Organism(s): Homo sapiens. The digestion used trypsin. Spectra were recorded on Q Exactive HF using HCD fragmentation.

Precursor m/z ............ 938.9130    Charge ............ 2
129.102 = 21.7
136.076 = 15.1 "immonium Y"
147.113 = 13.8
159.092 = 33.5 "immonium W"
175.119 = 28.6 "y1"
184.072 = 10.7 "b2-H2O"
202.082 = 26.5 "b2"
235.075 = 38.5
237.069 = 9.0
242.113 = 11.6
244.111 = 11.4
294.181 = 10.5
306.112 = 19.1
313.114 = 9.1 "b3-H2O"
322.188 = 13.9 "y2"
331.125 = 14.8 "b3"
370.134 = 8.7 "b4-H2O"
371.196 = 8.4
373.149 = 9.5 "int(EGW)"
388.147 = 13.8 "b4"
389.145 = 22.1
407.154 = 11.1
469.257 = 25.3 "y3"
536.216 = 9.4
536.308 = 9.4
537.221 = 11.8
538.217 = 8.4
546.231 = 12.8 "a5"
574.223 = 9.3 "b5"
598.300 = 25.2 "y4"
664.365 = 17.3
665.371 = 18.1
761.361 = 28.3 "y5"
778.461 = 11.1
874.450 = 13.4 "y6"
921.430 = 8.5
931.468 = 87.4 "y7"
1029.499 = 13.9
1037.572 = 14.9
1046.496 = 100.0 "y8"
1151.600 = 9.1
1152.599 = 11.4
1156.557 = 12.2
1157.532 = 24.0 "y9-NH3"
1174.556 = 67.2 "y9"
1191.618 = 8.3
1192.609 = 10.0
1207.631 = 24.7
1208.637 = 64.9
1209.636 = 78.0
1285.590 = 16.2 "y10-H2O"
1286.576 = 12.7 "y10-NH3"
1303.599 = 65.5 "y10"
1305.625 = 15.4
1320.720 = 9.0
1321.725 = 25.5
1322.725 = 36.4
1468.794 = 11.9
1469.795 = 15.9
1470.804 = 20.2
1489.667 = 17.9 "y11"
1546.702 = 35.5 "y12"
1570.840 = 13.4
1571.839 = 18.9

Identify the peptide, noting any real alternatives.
{"NSEGWEQN(+0.98)GLYEFFR": 0.99}

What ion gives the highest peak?
The peak at m/z 1046.496 is y8: the last 8 residues (NGLYEFFR), charge 1+.

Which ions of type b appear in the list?
b2, b3, b4 and b5.

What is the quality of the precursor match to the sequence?
m/z (calc) = 938.9105; error = +2.7 ppm.